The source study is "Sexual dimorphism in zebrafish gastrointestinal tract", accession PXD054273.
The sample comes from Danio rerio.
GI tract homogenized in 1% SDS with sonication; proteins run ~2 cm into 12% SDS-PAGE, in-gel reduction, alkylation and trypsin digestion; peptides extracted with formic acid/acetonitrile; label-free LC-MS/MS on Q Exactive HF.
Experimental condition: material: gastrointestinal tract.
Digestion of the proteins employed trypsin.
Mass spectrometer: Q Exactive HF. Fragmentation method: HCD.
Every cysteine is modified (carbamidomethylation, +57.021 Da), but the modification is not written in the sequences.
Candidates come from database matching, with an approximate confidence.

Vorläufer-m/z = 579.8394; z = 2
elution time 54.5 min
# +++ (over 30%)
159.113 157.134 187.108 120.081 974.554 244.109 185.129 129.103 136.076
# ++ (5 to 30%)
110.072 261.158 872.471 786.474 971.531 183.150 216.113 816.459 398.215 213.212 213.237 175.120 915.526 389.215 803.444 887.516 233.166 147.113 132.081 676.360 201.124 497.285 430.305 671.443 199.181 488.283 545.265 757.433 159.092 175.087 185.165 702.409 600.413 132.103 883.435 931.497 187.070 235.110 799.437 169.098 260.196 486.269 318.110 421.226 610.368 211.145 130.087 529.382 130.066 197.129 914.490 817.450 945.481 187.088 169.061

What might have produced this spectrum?
ALSTDAAVGLLK (very high, 99%)

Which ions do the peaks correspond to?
{"129.103": "y1-H2O", "130.087": "y1-NH3", "147.113": "y1", "157.134": "a2", "185.129": "b2", "260.196": "y2", "430.305": "y4", "600.413": "y6", "671.443": "y7", "786.474": "y8", "887.516": "y9", "974.554": "y10"}

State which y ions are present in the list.
y1, y2, y4, y6, y7, y8, y9 and y10.

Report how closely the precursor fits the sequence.
The error is -1.2 ppm, given a calculated m/z of 579.8401.